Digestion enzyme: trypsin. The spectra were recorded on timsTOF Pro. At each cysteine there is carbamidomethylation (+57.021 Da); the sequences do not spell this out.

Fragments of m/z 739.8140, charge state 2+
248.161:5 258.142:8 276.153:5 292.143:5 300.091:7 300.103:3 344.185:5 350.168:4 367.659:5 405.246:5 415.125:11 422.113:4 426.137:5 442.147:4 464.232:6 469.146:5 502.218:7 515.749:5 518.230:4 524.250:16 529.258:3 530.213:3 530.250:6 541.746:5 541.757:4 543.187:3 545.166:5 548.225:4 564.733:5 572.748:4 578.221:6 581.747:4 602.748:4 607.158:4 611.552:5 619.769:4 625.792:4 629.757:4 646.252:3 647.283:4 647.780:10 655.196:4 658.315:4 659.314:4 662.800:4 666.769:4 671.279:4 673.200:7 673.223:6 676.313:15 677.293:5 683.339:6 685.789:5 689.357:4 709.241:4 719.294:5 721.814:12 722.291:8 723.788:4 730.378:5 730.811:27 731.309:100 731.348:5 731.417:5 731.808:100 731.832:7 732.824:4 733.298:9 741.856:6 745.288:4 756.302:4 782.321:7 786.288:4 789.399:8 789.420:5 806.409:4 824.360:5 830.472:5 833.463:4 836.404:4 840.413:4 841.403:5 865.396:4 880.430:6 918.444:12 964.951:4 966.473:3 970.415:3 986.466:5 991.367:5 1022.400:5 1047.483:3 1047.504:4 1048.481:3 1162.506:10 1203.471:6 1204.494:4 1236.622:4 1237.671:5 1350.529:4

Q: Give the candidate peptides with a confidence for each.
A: QGMDEELERDEK
Reliability: 99%
Could also be: none

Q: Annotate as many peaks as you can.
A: y2-H2O (258.142) | y2 (276.153) | b3-NH3 (300.103) | b4-NH3 (415.125) | y8++ (524.250) | y4-NH3 (530.250) | b5-H2O (543.187) | y9-H2O++ (572.748) | y10++ (647.283) | y5-H2O (658.315) | b11++ (666.769) | b6-NH3 (673.223) | y5 (676.313) | prec-H2O++ (730.811) | prec-NH3++ (731.309) | prec-NH3++ 13C (731.808) | b7-NH3 (786.288) | y6 (789.420) | y7 (918.444) | y8 (1047.504) | y9 (1162.506) | b10 (1203.471)

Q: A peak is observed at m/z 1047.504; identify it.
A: m/z 1047.504 is y8: the last 8 residues (EELERDEK), charge 1+.

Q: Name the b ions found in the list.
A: b10 and b11.